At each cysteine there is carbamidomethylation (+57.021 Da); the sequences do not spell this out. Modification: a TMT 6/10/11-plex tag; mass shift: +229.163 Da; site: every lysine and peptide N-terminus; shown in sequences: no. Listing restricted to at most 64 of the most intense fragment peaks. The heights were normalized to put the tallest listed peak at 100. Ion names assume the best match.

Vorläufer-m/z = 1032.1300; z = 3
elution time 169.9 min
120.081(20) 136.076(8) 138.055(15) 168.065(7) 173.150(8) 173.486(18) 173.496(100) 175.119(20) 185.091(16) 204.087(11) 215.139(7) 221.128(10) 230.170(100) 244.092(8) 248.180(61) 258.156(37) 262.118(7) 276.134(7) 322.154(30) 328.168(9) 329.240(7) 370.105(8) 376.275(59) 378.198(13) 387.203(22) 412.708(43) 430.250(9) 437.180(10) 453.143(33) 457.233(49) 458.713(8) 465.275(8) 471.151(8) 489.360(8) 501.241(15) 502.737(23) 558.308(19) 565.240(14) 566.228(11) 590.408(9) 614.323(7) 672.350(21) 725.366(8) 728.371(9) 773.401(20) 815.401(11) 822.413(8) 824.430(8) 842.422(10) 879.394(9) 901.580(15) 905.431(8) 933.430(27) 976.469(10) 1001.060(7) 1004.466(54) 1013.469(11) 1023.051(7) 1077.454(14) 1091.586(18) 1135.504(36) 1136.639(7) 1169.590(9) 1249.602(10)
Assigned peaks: 230.170: whole tag | 1004.466: b7 | 258.156: y2-CH4SO | 1135.504: b8 | 322.154: y2 | 933.430: b6 | 672.350: b4 | 175.119: y1 | 773.401: b5 | 120.081: imm(F) | 558.308: b3 | 501.241: y4-CH4SO | 565.240: y4 | 815.401: y7-CH4SO | 976.469: a7 | 437.180: y3 | 879.394: y7 | 430.250: b2 | 728.371: y6-CH4SO | 905.431: a6 | 614.323: y5-CH4SO
Best match: EAQNTCAMLTTFNEIDM[+15.9949]SNIQDM[+15.9949]R 98%
Modified residues: oxidation on M17 and oxidation on M23 | Formula: C122[13C]4H205N34[15N]O47S4 | Monoisotopic mass: 3093.3714 Da | Mass error: -1.1 ppm | Backbone bonds with an ion: 12 of 23 | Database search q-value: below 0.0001 | Order taken from the database: E1-A2, L9-M17, S18-I20

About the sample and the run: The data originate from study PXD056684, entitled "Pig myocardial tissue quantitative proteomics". The sample analysed here came from Sus scrofa domesticus. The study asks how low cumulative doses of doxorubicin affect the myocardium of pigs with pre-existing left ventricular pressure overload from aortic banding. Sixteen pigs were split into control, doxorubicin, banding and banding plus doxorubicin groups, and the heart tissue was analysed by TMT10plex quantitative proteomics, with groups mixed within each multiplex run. Sample conditions: strain: Large White; material: myocardial tissue. The peptides result from digestion with trypsin. Which instrument and fragmentation? Orbitrap Fusion and HCD.